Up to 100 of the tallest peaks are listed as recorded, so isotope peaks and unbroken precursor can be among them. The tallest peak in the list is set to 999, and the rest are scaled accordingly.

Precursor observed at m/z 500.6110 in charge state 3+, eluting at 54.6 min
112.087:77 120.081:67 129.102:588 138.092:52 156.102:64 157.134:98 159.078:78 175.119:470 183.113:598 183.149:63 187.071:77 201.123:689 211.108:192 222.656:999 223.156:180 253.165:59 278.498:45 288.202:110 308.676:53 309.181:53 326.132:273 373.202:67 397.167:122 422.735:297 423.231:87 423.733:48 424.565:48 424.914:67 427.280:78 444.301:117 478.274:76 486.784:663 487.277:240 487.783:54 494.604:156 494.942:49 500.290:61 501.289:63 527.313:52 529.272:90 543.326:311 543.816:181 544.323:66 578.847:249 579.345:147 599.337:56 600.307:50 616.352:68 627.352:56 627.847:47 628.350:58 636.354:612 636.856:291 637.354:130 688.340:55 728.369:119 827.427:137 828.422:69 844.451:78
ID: EVDAIKVEGDLRR (almost certain, 99%)
Theoretical neutral mass: 1498.8104 Da | Error: +0.5 ppm | Share of listed intensity explained: 69% | Bond coverage: 9 of 12 | Protein: Small ribosomal subunit protein uS13 (rpsM, Q04ML3) | Position in protein: 59-71 | Neutral mass: 1498.811 Da
Matched peaks: 112.087 -> immonium R-NH3; 159.078 -> internal DA-CO; 175.119 -> y1; 187.071 -> internal DA; 201.123 -> a2; 211.108 -> b2-H2O; 222.656 -> y3++; 223.156 -> y3++ M+1; 308.676 -> y5++; 326.132 -> b3-H2O; 373.202 -> y6++; 397.167 -> b4-H2O; 422.735 -> y7++; 427.280 -> y3-NH3; 444.301 -> y3; 478.274 -> y8-NH3++; 486.784 -> y8++; 494.604 -> precursor-H2O+++; 494.942 -> precursor-H2O+++ M+1; 543.326 -> y9++; 578.847 -> y10++; 579.345 -> y10++ M+1; 599.337 -> y5-NH3; 616.352 -> y5; 627.352 -> y11-H2O++; 636.354 -> y11++; 636.856 -> y11++ M+1; 637.354 -> y11++ M+2; 728.369 -> y6-NH3; 827.427 -> y7-NH3; 844.451 -> y7

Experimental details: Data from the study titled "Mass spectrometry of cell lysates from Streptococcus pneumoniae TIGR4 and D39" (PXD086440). Species in the dataset: Streptococcus pneumoniae TIGR4 and Streptococcus pneumoniae D39. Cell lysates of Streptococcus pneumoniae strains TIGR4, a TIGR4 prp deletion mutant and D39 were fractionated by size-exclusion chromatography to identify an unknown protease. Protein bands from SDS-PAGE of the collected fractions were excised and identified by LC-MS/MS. Proteins were proteolysed with trypsin. The instrument was Q Exactive HF, and the fragmentation method was HCD.